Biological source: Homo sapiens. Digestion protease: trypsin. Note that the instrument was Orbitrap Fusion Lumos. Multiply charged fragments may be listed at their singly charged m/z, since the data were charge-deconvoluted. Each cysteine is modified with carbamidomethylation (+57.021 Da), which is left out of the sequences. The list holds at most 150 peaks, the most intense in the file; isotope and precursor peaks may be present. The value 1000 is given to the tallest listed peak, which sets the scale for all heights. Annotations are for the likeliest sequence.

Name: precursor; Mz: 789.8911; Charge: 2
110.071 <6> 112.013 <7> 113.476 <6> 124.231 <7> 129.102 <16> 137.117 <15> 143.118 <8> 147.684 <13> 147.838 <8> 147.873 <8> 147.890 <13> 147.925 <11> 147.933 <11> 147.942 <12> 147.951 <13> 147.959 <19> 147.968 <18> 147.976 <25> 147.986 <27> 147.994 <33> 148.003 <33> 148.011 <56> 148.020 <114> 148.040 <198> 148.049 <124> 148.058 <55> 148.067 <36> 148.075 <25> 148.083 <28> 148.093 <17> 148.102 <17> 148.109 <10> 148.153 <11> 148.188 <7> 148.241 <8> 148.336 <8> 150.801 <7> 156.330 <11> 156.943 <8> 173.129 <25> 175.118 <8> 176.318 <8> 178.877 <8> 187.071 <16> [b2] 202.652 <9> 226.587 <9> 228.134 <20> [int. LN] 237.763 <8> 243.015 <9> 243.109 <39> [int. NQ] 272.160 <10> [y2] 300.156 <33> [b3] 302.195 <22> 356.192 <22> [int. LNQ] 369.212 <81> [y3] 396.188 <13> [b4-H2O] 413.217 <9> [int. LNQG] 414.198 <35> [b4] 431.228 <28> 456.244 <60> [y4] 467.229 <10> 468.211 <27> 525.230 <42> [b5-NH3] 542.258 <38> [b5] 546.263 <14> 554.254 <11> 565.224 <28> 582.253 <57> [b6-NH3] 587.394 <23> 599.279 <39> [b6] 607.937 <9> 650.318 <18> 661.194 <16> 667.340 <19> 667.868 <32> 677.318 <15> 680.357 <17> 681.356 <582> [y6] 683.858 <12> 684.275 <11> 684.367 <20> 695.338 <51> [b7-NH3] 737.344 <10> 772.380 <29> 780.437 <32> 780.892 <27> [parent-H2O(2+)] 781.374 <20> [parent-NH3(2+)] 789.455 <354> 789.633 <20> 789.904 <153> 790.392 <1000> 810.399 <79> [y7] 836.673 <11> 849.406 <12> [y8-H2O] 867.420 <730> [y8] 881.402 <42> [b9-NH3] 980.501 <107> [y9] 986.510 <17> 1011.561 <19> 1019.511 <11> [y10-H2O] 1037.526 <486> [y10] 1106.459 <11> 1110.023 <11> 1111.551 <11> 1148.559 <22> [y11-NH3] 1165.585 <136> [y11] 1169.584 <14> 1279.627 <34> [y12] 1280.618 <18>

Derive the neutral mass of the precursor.
That works out to 1577.768 Da: (m/z − 1.00728) × 2.

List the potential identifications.
1) ADLNQGIGEPQSPSR(+10.01) | 0.99

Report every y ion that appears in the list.
y2, y3, y4, y6, y7, y8, y9, y10, y11 and y12.

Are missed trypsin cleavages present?
Zero.